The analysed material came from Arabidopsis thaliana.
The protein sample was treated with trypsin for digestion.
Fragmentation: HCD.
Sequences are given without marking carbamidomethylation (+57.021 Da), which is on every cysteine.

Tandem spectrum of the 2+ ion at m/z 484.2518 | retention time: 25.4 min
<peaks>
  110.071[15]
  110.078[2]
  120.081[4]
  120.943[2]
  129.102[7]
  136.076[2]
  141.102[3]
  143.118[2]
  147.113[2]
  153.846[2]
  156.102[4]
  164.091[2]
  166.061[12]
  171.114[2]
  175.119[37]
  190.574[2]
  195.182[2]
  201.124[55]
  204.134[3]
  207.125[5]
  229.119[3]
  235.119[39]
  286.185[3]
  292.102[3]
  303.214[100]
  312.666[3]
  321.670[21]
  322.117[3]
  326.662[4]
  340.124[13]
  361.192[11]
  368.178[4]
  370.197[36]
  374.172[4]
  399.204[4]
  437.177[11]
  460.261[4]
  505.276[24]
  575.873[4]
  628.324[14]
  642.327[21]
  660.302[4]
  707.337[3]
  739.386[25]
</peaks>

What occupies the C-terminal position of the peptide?
Arginine (R).

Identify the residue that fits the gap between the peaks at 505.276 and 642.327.
Taking the difference yields 137.051, in agreement with histidine (H), residue mass 137.059.

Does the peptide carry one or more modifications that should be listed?
No, nothing to report.

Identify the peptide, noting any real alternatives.
DIPHSDKR
Conf.: 98%

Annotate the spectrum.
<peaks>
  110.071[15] imm H
  110.078[2] ?
  120.081[4] ?
  120.943[2] ?
  129.102[7] ?
  136.076[2] ?
  141.102[3] ?
  143.118[2] ?
  147.113[2] ?
  153.846[2] ?
  156.102[4] ?
  164.091[2] ?
  166.061[12] ?
  171.114[2] ?
  175.119[37] y1
  190.574[2] ?
  195.182[2] ?
  201.124[55] a2
  204.134[3] ?
  207.125[5] internal PH-CO
  229.119[3] b2
  235.119[39] internal PH
  286.185[3] y2-NH3
  292.102[3] ?
  303.214[100] y2
  312.666[3] y5-H2O²⁺
  321.670[21] y5²⁺
  322.117[3] internal HSD-H2O
  326.662[4] ?
  340.124[13] internal HSD
  361.192[11] y6-H2O²⁺
  368.178[4] ?
  370.197[36] y6²⁺
  374.172[4] ?
  399.204[4] ?
  437.177[11] internal PHSD
  460.261[4] ?
  505.276[24] y4
  575.873[4] ?
  628.324[14] ?
  642.327[21] y5
  660.302[4] ?
  707.337[3] ?
  739.386[25] y6
</peaks>

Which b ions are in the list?
b2.

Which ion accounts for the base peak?
The peak at m/z 303.214 is y2: the last 2 residues (KR), charge 1+.

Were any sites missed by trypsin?
Yes: after K7 (1 in all).

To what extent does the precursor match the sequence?
The calculated value is m/z 484.2514, and the resulting error is +0.8 ppm.